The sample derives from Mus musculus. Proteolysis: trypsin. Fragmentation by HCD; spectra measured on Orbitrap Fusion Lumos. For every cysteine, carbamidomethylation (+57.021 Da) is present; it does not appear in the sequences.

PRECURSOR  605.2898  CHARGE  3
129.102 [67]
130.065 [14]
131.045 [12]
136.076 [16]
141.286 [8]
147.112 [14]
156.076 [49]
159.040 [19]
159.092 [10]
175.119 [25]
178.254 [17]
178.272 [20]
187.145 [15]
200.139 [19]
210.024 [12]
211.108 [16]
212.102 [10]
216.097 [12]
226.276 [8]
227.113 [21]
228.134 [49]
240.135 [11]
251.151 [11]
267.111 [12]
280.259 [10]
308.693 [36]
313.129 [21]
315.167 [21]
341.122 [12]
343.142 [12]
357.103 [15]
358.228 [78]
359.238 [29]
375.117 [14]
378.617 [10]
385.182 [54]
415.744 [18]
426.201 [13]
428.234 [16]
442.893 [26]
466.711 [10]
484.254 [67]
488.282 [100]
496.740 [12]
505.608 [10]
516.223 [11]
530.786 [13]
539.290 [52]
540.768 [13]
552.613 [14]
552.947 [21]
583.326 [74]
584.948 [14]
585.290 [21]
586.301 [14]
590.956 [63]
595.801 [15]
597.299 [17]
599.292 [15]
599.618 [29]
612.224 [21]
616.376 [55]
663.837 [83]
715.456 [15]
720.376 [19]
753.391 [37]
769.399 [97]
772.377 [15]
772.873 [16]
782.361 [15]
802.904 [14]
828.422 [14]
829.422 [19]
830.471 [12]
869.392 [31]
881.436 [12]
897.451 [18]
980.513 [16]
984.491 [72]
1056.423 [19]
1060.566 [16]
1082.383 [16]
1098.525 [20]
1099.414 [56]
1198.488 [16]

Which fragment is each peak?
131.045  a1
159.040  b1
175.119  y1
308.693  y5++
313.129  b5++
357.103  b3-H2O
358.228  y6++
359.238  y3
375.117  b3
415.744  y7++
488.282  y4
530.786  y9++
552.613  y14+++
552.947  y14+++ isotope
586.301  y10-H2O++
599.292  parent-H2O+++
599.618  parent-NH3+++
616.376  y5
663.837  y11++
715.456  y6
720.376  y12++
828.422  y14++
830.471  y7
1060.566  y9
1099.414  b9
1198.488  b10

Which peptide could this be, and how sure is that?
[+43.0058]-DDTLHETEDVKEAIR [fairly confident]